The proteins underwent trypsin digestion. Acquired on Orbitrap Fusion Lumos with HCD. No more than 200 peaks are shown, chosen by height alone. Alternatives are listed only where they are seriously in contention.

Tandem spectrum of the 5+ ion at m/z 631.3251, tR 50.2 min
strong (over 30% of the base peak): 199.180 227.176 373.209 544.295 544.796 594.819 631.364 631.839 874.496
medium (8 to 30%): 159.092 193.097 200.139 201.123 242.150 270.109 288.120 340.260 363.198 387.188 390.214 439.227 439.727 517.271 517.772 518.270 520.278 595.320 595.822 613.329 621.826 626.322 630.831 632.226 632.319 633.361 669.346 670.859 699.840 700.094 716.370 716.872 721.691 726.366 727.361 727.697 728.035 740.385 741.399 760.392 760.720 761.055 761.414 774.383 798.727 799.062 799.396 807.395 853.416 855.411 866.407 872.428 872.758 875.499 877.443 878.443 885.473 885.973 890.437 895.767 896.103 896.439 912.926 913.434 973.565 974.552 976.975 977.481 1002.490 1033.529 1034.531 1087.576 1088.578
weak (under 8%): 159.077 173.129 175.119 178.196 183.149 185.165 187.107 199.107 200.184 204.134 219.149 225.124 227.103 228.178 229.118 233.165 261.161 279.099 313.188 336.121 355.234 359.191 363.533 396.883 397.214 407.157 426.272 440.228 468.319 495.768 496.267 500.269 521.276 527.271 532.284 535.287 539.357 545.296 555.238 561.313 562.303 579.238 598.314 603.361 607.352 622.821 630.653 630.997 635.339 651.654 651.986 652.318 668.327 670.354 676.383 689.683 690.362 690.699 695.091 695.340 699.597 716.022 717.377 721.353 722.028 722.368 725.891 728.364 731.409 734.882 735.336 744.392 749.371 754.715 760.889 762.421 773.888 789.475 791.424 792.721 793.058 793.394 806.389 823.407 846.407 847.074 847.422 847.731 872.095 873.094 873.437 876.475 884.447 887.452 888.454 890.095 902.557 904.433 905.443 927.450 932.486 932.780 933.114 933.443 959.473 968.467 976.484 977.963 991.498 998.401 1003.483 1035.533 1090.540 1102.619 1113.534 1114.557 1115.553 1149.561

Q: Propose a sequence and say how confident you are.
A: LLIQAGYDVNIKDYDGWTPLHAAAHWGK
Assignment confidence: 99%
Alternatives: none

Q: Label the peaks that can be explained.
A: 204.134 = y(2), 390.214 = y(3), 527.271 = y(4), 598.314 = y(5), 669.346 = y(6), 740.385 = y(7), 877.443 = y(8), 439.227 = y(8)^2, 495.768 = y(9)^2, 544.295 = y(10)^2, 363.198 = y(10)^3, 594.819 = y(11)^2, 396.883 = y(11)^3, 716.370 = y(13)^2, 773.888 = y(14)^2, 855.411 = y(15)^2, 912.926 = y(16)^2, 976.975 = y(17)^2, 651.654 = y(17)^3, 1090.540 = y(19)^2, 727.361 = y(19)^3, 760.392 = y(20)^3, 798.727 = y(21)^3, 872.095 = y(23)^3, 895.767 = y(24)^3, 227.176 = b(2), 340.260 = b(3), 468.319 = b(4), 539.357 = b(5), 1087.576 = b(10), 187.107 = y(2)-NH3, 846.407 = y(15)-H2O^2, 968.467 = y(17)-NH3^2, 199.180 = a(2), 199.107 = int TP, 242.150 = int IQ, 279.099 = int YD, 313.188 = int IQA, 336.121 = int GYD, 355.234 = int LIQ, 407.157 = int AGYD, 426.272 = int LIQA, 520.278 = int IKDY, 561.313 = int PLHAAA, 159.092 = imm. W, 200.184 = a(2)+i, 228.178 = b(2)+i, 363.533 = y(10)^3+i, 397.214 = y(11)^3+i, 439.727 = y(8)^2+i, 440.228 = y(8)^2+2i, 496.267 = y(9)^2+i, 544.796 = y(10)^2+i, 545.296 = y(10)^2+2i, 595.320 = y(11)^2+i, 595.822 = y(11)^2+2i, 651.986 = y(17)^3+i, 652.318 = y(17)^3+2i, 670.354 = y(6)+i, 716.872 = y(13)^2+i, 717.377 = y(13)^2+2i, 727.697 = y(19)^3+i, 728.035 = y(19)^3+2i, 728.364 = y(19)^3+3i, 760.720 = y(20)^3+i, 761.055 = y(20)^3+2i, 774.383 = y(14)^2+i, 799.062 = y(21)^3+i, 799.396 = y(21)^3+2i, 878.443 = y(8)+i, 896.103 = y(24)^3+i, 896.439 = y(24)^3+2i, 913.434 = y(16)^2+i, 977.481 = y(17)^2+i, 1088.578 = b(10)+i

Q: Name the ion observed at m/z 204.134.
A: m/z 204.134 is assigned as y(2), that is, the last 2 residues (GK), charge 1+.

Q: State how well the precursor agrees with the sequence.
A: Using the theoretical m/z of 631.3249, one obtains an error of +0.4 ppm.

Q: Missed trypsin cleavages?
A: 1, after K12.